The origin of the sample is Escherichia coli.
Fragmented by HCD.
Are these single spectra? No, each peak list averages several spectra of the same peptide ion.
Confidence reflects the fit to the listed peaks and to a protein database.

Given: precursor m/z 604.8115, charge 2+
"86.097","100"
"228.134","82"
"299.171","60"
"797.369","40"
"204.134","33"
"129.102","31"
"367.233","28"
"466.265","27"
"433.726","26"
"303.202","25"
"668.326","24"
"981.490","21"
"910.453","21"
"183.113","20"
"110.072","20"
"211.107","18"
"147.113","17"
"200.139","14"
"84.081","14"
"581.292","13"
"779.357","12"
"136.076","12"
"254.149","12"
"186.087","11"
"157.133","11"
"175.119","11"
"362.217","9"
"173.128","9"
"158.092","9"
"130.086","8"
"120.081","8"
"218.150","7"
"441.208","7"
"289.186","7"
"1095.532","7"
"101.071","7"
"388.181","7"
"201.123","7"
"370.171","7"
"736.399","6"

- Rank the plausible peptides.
  LNAIESN[Deamidated]YVGK - 99%

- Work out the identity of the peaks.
  84.081 = imm K-NH3; 86.097 = imm L/I; 129.102 = y(1)-H2O+; 130.086 = y(1)-NH3+; 136.076 = imm Y; 147.113 = y(1)+; 158.092 = internal NA-CO; 186.087 = internal NA; 200.139 = a(2)+; 204.134 = y(2)+; 211.107 = b(2)-NH3+; 228.134 = b(2)+; 299.171 = b(3)+; 303.202 = y(3)+; 466.265 = y(4)+; 581.292 = y(5)+; 668.326 = y(6)+; 779.357 = y(7)-H2O+; 797.369 = y(7)+; 910.453 = y(8)+; 981.490 = y(9)+; 1095.532 = y(10)+